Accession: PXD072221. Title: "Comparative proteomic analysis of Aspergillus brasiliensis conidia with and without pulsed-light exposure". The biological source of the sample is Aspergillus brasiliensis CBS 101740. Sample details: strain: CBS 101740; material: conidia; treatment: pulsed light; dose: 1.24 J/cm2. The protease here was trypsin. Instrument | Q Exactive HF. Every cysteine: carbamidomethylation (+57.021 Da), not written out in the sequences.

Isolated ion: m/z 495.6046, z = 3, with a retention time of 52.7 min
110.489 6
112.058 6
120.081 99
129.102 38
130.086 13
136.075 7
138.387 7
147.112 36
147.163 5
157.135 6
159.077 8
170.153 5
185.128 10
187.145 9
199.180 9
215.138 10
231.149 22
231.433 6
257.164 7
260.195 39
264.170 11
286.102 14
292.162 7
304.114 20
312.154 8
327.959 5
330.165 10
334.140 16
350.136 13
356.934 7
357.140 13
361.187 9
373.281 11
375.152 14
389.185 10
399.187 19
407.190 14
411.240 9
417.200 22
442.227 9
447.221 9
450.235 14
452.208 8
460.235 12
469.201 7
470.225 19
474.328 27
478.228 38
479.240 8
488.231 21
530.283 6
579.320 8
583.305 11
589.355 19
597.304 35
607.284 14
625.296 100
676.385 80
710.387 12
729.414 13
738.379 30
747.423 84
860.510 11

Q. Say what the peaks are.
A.
120.081	immonium F
129.102	y1-H2O
130.086	y1-NH3
136.075	immonium Y
147.112	y1
157.135	int LA-CO
159.077	int AS
185.128	int LA
187.145	y3++
215.138	int TL
260.195	y2
264.170	a2
286.102	int SDT-H2O
292.162	b2
304.114	int SDT
312.154	int DTL-H2O
330.165	int DTL
334.140	int DAF
350.136	int YDA
373.281	y3
375.152	int ASDT
389.185	b3-H2O
407.190	b3
417.200	int SDTL
447.221	int DAFL
450.235	a4
474.328	y4
478.228	b4
589.355	y5
597.304	a5
607.284	b5-H2O
625.296	b5
676.385	y6
710.387	a6
729.414	y7-H2O
738.379	b6
747.423	y7
860.510	y8

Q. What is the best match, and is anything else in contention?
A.
- KYDAFLASDTLIK [very high, 99%]

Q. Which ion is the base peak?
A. Peak at m/z 625.296, assigned b5: the first 5 residues (KYDAF), charge 1+.

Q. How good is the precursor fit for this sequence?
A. The computed m/z is 495.6047; the error is therefore -0.2 ppm.

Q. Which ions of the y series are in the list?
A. y1, y2, y3, y4, y5, y6, y7 and y8.

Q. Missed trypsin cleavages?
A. Yes; the enzyme missed 1, after K1.